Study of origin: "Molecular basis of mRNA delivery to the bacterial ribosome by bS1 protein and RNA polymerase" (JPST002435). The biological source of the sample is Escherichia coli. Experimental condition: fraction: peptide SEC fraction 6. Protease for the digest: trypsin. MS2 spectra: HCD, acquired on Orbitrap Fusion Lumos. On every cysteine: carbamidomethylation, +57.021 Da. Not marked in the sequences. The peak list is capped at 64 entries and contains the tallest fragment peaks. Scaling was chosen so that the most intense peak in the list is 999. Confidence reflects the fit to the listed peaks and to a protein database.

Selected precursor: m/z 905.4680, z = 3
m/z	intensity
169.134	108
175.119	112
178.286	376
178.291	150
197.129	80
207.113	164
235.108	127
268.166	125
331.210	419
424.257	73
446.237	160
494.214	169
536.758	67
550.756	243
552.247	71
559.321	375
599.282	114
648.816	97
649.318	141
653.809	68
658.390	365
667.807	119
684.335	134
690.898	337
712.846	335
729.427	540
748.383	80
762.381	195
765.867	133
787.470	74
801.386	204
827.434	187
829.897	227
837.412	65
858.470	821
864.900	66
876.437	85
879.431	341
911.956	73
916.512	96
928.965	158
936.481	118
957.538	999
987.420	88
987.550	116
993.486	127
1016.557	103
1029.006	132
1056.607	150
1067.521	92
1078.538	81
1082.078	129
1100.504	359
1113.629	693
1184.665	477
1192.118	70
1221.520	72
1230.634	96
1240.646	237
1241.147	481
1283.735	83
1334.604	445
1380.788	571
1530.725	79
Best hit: FSPGYMAMAHQLPVAGVVEAVIDGVR 99%
Elemental formula: C122H192N32O34S2
Calculated mass: 2713.3720 Da
Precursor mass error: +3.7 ppm
Matched intensity: 74%
Bonds covered: 18 of 25
From protein: Adenosine deaminase (add, Q8X661)
Species: Escherichia coli
Order taken from the database: F1-S2, G4-Y5, A7-Q11, G24-V25
Peak annotations: [(169.13, "internal-PV-CO"), (175.12, "y1"), (197.13, "internal-PV"), (207.11, "a2"), (235.11, "b2"), (268.17, "internal-PVA"), (331.21, "y3"), (424.26, "internal-PVAGV"), (446.24, "y4"), (552.25, "b5"), (559.32, "y5"), (658.39, "y6"), (667.81, "b12++"), (690.90, "y14++"), (729.43, "y7"), (765.87, "b14++"), (801.39, "b15++"), (827.43, "y24+++"), (829.90, "b16++"), (858.47, "y8"), (879.43, "b17++"), (928.97, "b18++"), (957.54, "y9"), (993.49, "b19++"), (1016.56, "y20++"), (1029.01, "b20++"), (1056.61, "y10"), (1078.54, "b21++"), (1082.08, "y21++"), (1113.63, "y11"), (1184.67, "y12"), (1192.12, "y23++"), (1221.52, "b11"), (1240.65, "y24++"), (1241.15, "y24++ iso1"), (1283.74, "y13"), (1334.60, "b12"), (1380.79, "y14"), (1530.73, "b14")]